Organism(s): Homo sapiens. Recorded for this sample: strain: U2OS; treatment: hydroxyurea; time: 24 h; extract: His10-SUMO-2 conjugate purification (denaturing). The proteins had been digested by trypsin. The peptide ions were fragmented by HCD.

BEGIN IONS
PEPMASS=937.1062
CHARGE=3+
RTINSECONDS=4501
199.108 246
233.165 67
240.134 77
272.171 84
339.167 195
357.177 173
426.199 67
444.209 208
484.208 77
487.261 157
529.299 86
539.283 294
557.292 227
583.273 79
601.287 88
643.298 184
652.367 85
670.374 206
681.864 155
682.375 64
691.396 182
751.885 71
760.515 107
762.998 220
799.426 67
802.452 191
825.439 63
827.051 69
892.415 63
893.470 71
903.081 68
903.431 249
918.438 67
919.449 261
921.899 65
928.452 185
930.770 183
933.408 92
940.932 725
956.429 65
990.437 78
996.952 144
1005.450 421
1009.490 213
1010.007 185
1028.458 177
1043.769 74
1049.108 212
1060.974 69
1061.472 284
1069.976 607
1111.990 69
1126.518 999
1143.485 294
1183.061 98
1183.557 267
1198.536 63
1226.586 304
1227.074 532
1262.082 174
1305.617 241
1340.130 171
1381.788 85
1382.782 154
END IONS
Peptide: TPSASILEEPLTEQNHADC[+57.0215]LDSAGPR isolated at M+1
Assignment confidence: 90%
Modified residues: carbamidomethylation on C19 | Theoretical neutral mass: 2807.3032 Da | Explained intensity: 59% | Backbone bonds with an ion: 14 of 25 | Taxon: Homo sapiens | Residues the ladder does not order: T1-P2, L11-N15, D18-D21, S22-G24, P25-R26
Annotation: 199.108 = b2, 272.171 = y2, 339.167 = b4-H2O, 357.177 = b4, 426.199 = b5-H2O, 444.209 = b5, 487.261 = y5, 529.299 = a6, 539.283 = b6-H2O, 557.292 = b6, 652.367 = b7-H2O, 670.374 = b7, 799.426 = b8, 892.415 = y16^2, 928.452 = b9, 930.770 = precursor-H2O^3, 940.932 = y17^2, 990.437 = y9, 996.952 = y18-NH3^2, 1005.450 = y18^2, 1060.974 = y19-H2O^2, 1061.472 = y10, 1069.976 = y19^2, 1126.518 = y20^2, 1183.061 = y21^2, 1183.557 = y21^2 M+1, 1198.536 = y11, 1226.586 = y22^2, 1262.082 = y23^2, 1305.617 = y24^2